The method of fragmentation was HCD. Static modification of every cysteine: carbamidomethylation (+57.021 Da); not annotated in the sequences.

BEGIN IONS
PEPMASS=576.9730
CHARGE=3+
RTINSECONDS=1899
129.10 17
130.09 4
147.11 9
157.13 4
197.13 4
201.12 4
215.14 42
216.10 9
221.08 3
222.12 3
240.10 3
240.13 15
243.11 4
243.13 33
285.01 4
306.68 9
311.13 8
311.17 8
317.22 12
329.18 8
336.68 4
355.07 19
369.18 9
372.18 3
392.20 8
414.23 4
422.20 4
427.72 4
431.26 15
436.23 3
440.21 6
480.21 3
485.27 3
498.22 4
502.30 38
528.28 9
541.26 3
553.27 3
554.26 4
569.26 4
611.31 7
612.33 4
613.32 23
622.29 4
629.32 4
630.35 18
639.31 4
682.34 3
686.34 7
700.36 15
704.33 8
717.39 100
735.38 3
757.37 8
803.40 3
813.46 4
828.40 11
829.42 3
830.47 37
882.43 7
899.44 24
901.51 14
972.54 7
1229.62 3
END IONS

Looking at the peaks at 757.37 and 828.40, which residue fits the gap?
The interval measures 71.03 and matches alanine (A), residue mass 71.04.

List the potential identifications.
LEEKEQAALSQANGIK, 99%

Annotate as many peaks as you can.
129.10 = y1-H2O+ | 130.09 = y1-NH3+ | 147.11 = y1+ | 201.12 = internal LS | 215.14 = a2+ | 216.10 = internal SQ | 243.11 = internal ANG | 243.13 = b2+ | 311.17 = internal LSQ-H2O | 317.22 = y3+ | 329.18 = internal LSQ | 372.18 = b3+ | 414.23 = y4-NH3+ | 431.26 = y4+ | 485.27 = y5-NH3+ | 502.30 = y5+ | 611.31 = b5-H2O+ | 613.32 = y6-NH3+ | 630.35 = y6+ | 700.36 = y7-NH3+ | 717.39 = y7+ | 735.38 = y14-NH3++ | 757.37 = b6+ | 828.40 = b7+ | 830.47 = y8+ | 899.44 = b8+ | 901.51 = y9+ | 972.54 = y10+

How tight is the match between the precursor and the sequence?
Error -4.7 ppm vs. calculated m/z 576.9757.